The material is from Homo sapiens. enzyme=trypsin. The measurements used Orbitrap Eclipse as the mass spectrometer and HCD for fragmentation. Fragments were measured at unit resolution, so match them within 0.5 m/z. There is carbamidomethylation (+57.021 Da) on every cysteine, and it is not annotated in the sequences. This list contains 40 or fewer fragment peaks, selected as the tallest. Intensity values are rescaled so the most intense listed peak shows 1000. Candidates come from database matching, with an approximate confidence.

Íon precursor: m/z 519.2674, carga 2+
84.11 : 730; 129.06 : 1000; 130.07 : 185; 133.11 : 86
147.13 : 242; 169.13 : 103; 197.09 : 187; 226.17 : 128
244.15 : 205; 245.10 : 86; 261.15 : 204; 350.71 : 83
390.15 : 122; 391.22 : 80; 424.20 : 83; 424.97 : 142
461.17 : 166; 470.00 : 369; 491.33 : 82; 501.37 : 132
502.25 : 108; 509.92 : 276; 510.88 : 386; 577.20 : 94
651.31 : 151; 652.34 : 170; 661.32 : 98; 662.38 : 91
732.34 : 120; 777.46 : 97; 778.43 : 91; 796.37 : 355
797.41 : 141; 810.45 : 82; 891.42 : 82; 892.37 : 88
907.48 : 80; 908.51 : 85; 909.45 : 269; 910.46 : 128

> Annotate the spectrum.
147.13	y1 +K
261.15	y2 +N
390.15	y3 +E
796.37	y6 +NYE
909.45	y7 +L
777.46	b6
891.42	b7 +N
129.06	y1-H2O
244.15	y2-NH3
892.37	y7-NH3
491.33	a4
797.41	y6 13C
910.46	y7 13C

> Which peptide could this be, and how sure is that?
KLNYEENK [99%]